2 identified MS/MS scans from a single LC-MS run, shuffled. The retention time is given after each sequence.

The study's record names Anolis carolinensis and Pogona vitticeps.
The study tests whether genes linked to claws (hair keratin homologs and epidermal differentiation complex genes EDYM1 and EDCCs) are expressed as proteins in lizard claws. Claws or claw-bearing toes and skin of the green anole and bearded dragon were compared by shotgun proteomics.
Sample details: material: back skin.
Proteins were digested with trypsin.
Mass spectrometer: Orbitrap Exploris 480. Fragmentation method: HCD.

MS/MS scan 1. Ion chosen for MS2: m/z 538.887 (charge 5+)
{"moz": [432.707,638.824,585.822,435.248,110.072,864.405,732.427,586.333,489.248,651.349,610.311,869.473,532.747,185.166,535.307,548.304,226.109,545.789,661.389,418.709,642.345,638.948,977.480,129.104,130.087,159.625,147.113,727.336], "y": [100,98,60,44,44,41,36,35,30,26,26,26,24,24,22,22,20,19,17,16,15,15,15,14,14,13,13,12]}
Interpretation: VIHDN(+0.98)FHIIEGLMTTVHAITATQK
Certainty: fairly confident, 90%
Lower-ranked matches: nothing close
Labelled peaks: y1 147.113; y5 548.304; y6 661.389; y7 732.427; y8 869.473; y8^2 435.248; y10^2 535.307; y11^2 585.822; y12^2 651.349; b6 727.336; b7 864.405; b7^2 432.707; b8 977.480; b8^2 489.248; b9^2 545.789; b10^2 610.311; b11^2 638.824; y1-H2O 129.104; y1-NH3 130.087; y12-H2O^2 642.345; a2 185.166; imm H 110.072
tR = 98.9 min

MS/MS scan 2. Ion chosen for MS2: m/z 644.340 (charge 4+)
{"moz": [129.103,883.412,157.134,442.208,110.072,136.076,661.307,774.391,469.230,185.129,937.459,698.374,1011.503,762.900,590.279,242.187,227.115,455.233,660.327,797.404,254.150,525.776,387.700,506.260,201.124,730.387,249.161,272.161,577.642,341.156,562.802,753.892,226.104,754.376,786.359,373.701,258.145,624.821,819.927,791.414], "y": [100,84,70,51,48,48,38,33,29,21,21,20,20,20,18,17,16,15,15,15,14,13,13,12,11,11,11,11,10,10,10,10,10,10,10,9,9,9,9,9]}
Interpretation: ALSDHHIYLEGTLLKPNMVTGGHA
Certainty: confident, 99%
Lower-ranked matches: nothing close
Labelled peaks: y2 227.115; y4 341.156; y5 442.208; y8 786.359; y9 883.412; y10 1011.503; y10^2 506.260; y11^2 562.802; y14^2 698.374; y15^2 762.900; y22^3 797.404; b2 185.129; b3 272.161; b6 661.307; b7 774.391; b7^2 387.700; b8 937.459; b8^2 469.230; b9^2 525.776; y15-H2O^2 753.892; y15-NH3^2 754.376; b3-H2O 254.150; b12-H2O^2 660.327; a2 157.134; internal LS 201.124; internal LK 242.187; internal VTG 258.145; imm H 110.072; imm Y 136.076
tR = 66.5 min